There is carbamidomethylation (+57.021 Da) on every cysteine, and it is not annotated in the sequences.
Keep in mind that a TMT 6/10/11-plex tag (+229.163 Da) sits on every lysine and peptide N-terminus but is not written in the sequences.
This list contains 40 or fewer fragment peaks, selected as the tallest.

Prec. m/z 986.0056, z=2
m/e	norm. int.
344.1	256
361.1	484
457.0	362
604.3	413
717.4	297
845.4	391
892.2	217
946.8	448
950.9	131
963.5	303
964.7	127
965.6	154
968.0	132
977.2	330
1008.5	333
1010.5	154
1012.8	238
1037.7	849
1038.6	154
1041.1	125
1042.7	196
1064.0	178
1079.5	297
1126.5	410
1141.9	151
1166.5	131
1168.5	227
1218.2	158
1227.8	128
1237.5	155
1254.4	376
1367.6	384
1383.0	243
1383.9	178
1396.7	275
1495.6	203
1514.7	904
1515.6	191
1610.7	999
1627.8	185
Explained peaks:
344.1 b1
361.1 y3
457.0 b2
604.3 b3
717.4 b4
845.4 b5
892.2 y8
963.5 y9
977.2 precursor-H2O^2+
1008.5 b6
1079.5 b7
1126.5 y10
1166.5 b8
1237.5 y11-NH3
1254.4 y11
1367.6 y12
1396.7 b10
1495.6 b11
1514.7 y13
1515.6 y13 13C
1610.7 b12
1627.8 y14
Top candidate: NIFLQYASTEVDGER - very high, 99%
Chemical formula: C84[13C]4H136N21[15N]O29; Precursor mass error: +0.9 ppm; Explained intensity: 67%; Cleavages seen: 11 of 14; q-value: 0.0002; From protein: Electrogenic aspartate/glutamate antiporter SLC25A12, mitochondrial (SLC25A12, O75746); Organism: Homo sapiens

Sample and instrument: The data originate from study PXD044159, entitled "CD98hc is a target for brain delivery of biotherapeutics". Source species: Homo sapiens. The protease used was trypsin. Instrument: Orbitrap Fusion (fragmentation by CID). MS2 resolution: low (0.5 m/z tolerance).